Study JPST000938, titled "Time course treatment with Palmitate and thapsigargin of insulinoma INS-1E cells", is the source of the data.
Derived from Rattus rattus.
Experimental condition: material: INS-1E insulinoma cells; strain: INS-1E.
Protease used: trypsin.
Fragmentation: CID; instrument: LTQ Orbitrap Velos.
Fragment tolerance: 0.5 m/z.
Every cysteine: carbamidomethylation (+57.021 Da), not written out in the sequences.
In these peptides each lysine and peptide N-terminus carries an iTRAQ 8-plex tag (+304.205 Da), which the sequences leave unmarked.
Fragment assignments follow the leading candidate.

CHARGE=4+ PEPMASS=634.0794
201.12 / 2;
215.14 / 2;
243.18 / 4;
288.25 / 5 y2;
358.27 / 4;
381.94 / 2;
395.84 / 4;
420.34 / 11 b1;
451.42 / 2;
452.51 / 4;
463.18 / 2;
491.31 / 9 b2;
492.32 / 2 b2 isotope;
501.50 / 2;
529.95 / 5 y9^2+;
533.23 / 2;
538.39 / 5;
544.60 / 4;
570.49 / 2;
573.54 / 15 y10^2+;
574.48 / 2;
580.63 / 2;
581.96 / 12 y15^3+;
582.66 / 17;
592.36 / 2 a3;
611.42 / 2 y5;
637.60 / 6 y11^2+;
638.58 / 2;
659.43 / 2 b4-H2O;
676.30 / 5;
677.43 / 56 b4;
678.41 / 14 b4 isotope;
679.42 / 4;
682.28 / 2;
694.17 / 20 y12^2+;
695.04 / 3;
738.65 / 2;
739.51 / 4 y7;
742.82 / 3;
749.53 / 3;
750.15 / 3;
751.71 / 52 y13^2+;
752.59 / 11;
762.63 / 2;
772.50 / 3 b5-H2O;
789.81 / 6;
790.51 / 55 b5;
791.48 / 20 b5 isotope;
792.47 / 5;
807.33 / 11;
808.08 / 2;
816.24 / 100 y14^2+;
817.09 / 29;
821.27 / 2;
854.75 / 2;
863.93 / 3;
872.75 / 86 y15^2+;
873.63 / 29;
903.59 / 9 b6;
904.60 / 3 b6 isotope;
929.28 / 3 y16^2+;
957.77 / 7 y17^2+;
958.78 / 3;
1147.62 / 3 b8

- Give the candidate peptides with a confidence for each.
  DAEGILEDLQSYRGAGHEIR - 0.99

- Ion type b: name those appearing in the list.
  b1, b2, b4, b5, b6 and b8.

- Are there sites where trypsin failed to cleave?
  The missed-cleavage count is 1, with no cut after R13.

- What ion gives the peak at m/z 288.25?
  The signal at m/z 288.25 is annotated y2: the last 2 residues (IR), charge 1+.